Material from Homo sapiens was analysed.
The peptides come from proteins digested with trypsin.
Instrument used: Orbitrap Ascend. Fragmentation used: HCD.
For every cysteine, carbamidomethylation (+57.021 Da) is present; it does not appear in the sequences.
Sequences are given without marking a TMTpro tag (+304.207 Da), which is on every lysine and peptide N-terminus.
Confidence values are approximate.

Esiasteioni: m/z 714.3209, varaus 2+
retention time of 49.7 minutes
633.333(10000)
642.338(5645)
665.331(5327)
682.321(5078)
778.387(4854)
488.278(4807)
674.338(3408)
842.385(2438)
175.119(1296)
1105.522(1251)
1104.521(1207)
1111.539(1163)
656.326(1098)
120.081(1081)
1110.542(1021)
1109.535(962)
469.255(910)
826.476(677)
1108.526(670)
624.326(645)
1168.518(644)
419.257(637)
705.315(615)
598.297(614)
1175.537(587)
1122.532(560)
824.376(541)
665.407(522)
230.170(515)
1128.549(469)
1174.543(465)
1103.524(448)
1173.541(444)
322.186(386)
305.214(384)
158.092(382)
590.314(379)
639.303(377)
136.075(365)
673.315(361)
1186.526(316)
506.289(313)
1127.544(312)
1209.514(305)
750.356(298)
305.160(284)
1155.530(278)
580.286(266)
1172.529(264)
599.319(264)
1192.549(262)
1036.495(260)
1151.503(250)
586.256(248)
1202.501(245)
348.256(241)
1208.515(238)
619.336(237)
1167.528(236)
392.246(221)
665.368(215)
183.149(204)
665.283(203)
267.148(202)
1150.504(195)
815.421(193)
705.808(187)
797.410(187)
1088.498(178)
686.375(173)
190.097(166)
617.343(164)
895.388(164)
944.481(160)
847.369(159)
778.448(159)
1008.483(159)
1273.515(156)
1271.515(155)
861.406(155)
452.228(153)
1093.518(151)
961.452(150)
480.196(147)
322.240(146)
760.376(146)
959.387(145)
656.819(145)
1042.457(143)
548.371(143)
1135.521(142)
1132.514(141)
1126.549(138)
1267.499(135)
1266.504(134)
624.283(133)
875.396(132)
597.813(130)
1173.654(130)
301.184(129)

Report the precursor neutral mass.
Applying (m/z − 1.00728) × 2 yields 1426.627 Da.

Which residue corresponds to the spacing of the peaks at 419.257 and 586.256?
Spacing 166.999 -> serine (S) with phosphorylation, residue mass 166.998.

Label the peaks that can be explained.
175.119 [y1], 322.186 [y2], 469.255 [y3], 598.297 [y4], 842.385 [y6], 419.257 [b1], 586.256 [b2], 959.387 [b5], 158.092 [y1-NH3], 305.160 [y2-NH3], 452.228 [y3-NH3], 580.286 [y4-H2O], 778.387 [y6-CH4SO], 824.376 [y6-H2O], 488.278 [b2-H3PO4], 861.406 [b5-H3PO4], 895.388 [b5-CH4SO], 1008.483 [b6-H3PO4], 1042.457 [b6-CH4SO], 665.331 [parent-H3PO4²⁺], 682.321 [parent-CH4SO²⁺], 705.315 [parent-H2O²⁺], 705.808 [parent-NH3²⁺], 120.081 [imm(F)], 305.214 [cleaved tag]

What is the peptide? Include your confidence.
NS(ph)PM(ox)EFFR
ID confidence: very high

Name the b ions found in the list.
b1, b2 and b5.

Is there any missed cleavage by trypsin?
Missed cleavages: none.

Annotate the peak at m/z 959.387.
The signal at m/z 959.387 corresponds to b5, namely the first 5 residues (NSPME), charge 1+.

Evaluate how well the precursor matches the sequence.
Calculation gives m/z 714.3211, hence an error of -0.3 ppm.